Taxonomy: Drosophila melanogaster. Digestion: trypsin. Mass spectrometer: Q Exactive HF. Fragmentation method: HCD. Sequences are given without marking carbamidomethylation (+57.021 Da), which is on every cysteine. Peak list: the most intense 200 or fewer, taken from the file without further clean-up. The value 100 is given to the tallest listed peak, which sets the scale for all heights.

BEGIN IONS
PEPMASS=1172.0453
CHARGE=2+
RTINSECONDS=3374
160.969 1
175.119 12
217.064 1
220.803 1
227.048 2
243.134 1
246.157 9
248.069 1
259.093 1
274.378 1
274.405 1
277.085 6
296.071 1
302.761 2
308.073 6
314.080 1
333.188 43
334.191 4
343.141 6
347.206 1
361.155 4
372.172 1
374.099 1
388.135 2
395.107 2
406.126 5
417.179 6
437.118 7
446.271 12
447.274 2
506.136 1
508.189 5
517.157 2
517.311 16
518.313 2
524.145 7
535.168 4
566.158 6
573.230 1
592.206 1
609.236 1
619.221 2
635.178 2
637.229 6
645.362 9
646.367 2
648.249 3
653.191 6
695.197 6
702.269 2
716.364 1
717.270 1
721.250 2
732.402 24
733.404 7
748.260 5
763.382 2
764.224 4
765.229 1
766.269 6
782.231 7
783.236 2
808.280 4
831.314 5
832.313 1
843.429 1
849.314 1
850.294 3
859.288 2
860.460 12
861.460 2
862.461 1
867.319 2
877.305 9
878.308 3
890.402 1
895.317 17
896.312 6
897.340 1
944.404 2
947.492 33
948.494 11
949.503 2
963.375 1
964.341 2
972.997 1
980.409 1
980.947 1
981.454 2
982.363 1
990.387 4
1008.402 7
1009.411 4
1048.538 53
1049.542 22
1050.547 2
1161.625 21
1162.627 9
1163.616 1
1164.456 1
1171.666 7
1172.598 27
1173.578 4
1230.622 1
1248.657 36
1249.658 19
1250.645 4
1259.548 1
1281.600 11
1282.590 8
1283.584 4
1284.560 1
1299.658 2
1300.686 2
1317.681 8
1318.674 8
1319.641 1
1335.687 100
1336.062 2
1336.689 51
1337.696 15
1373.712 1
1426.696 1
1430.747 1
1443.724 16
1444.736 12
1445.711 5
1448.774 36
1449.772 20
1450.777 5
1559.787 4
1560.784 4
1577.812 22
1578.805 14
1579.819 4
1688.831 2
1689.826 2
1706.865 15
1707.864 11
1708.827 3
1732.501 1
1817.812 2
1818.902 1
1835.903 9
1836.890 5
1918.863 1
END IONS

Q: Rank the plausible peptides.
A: LSCM[Oxidation]EEEISSLTSQSQAISAR
How sure: near certain
Alternative assignments: none close

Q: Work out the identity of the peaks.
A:
175.119,y1+
243.134,internal EI
246.157,y2+
248.069,internal SC
259.093,internal EE
277.085,internal M[Oxidation]E
308.073,internal CM[Oxidation]
333.188,y3+
334.191,y3+ 13C
343.141,b3-H2O+
361.155,b3+
388.135,internal EEE
395.107,internal SCM[Oxidation]
406.126,internal M[Oxidation]EE
437.118,internal CM[Oxidation]E
446.271,y4+
447.274,y4+ 13C
508.189,b4+
517.311,y5+
518.313,y5+ 13C
524.145,internal SCM[Oxidation]E
535.168,internal M[Oxidation]EEE
566.158,internal CM[Oxidation]EE
609.236,a5+
619.221,b5-H2O+
637.229,b5+
645.362,y6+
646.367,y6+ 13C
732.402,y7+
733.404,y7+ 13C
748.260,b6-H2O+
766.269,b6+
831.314,b7-CH4SO+
832.313,b7-CH4SO+ 13C
843.429,y8-NH3+
860.460,y8+
861.460,y8+ 13C
862.461,y8+ 13C2
867.319,a7+
877.305,b7-H2O+
878.308,b7-H2O+ 13C
895.317,b7+
944.404,b8-CH4SO+
947.492,y9+
948.494,y9+ 13C
949.503,y9+ 13C2
980.409,a8+
990.387,b8-H2O+
1008.402,b8+
1009.411,b8+ 13C
1048.538,y10+
1049.542,y10+ 13C
1050.547,y10+ 13C2
1161.625,y11+
1162.627,y11+ 13C
1164.456,b10-H2O+
1248.657,y12+
1249.658,y12+ 13C
1317.681,y13-H2O+
1318.674,y13-H2O+ 13C
1335.687,y13+
1336.689,y13+ 13C
1337.696,y13+ 13C2
1430.747,y14-H2O+
1448.774,y14+
1449.772,y14+ 13C
1450.777,y14+ 13C2
1577.812,y15+
1578.805,y15+ 13C
1579.819,y15+ 13C2
1688.831,y16-H2O+
1689.826,y16-H2O+ 13C
1706.865,y16+
1707.864,y16+ 13C
1835.903,y17+

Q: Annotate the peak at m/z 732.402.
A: m/z 732.402 is identified as y7+, representing the last 7 residues (SQAISAR), charge 1+.

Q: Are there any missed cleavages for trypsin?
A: Missed cleavages: none.

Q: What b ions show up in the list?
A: b3, b4, b5, b6, b7 and b8.

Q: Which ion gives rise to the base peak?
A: The peak at m/z 1335.687 is the ion y13+, which here means the last 13 residues (SSLTSQSQAISAR), charge 1+.